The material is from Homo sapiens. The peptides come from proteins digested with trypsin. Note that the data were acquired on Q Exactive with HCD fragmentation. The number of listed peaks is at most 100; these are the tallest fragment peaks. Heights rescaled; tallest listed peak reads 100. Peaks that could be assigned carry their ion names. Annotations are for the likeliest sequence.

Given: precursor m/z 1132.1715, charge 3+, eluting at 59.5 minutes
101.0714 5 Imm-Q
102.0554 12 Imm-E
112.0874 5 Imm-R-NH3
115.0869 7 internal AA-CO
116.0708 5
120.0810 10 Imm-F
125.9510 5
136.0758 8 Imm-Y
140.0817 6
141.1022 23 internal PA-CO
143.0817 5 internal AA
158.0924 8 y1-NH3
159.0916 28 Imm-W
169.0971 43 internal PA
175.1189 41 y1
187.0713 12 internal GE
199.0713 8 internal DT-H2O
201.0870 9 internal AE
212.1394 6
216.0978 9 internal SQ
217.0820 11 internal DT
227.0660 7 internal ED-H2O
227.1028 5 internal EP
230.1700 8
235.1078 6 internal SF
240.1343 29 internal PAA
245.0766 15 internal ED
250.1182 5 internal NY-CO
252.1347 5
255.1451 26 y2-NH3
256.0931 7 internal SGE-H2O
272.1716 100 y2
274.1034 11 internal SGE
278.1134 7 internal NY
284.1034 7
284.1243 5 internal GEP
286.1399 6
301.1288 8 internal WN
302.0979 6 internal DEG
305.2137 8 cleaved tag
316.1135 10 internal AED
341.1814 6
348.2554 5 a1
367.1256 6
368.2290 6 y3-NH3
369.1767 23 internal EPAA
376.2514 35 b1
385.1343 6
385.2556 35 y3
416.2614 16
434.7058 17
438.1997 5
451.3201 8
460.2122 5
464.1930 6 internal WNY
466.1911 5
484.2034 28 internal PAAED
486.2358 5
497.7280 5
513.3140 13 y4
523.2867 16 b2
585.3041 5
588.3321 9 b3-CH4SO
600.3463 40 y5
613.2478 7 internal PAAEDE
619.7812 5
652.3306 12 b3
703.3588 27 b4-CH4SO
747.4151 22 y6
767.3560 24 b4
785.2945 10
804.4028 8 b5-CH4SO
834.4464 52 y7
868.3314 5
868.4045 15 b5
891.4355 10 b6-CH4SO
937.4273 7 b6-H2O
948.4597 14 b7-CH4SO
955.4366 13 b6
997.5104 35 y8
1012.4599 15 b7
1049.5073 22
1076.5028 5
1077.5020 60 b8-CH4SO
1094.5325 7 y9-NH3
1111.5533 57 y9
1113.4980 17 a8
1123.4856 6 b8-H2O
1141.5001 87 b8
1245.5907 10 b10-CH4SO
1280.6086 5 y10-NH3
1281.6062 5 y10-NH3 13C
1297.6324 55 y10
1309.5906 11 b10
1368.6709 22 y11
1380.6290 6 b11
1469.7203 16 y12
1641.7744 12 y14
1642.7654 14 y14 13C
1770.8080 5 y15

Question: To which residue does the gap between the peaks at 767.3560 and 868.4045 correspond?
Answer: A residue mass of 101.0477, that of threonine (T), matches the observed gap of 101.0485.

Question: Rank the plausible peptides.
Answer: (+304.21)-AM(+15.99)EDTSGEPAAEDEGDTAWNYSFSQLPR (0.99)

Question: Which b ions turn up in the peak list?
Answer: b1, b2, b3, b4, b5, b6, b7, b8, b10 and b11.

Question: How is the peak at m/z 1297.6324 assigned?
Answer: The peak at m/z 1297.6324 belongs to y10, i.e. the last 10 residues (WNYSFSQLPR), charge 1+.